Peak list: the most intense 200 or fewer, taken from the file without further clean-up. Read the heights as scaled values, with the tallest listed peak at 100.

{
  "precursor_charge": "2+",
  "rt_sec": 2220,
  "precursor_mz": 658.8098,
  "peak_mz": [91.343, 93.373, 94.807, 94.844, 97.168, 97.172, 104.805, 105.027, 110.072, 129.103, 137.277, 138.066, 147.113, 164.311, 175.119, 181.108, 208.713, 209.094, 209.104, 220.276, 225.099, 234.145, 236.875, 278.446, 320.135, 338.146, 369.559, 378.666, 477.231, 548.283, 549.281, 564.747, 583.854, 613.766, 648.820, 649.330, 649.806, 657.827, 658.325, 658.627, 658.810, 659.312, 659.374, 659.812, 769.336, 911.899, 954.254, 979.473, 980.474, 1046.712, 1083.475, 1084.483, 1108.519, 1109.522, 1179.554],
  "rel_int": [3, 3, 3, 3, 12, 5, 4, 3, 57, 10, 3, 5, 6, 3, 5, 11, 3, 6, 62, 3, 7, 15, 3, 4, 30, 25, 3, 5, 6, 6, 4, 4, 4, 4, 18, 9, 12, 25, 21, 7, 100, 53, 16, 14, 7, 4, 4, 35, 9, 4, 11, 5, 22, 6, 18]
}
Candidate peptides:
- HAEPIYENESK, probability 99%
Mods: none
Monoisotopic mass: 1315.6044 Da
Precursor mass error: +0.5 ppm
Share of listed intensity explained: 71%
Cleavages seen: 7 of 10
Annotation:
  147.113 y1+
  234.145 y2+
  477.231 y4+
  769.336 y6+
  979.473 y8+
  1108.519 y9+
  1179.554 y10+
  209.104 b2+
  338.146 b3+
  548.283 b5+
  1083.475 b9+
  129.103 y1-H2O+
  320.135 b3-H2O+
  181.108 a2+
  649.806 p-H2O++
  658.810 p++
  110.072 imm. H
  659.312 p++ isotope
  659.812 p++ 2nd isotope
  980.474 y8+ isotope
  1084.483 b9+ isotope
  1109.522 y9+ isotope

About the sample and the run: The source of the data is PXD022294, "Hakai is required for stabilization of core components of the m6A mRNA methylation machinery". The specimen is from Drosophila melanogaster. Sample conditions: strain: S2R+; material: cells; genotype: control knockdown (lacZ dsRNA). Protein cleavage by trypsin. Fragmentation: HCD; instrument: Q Exactive Plus.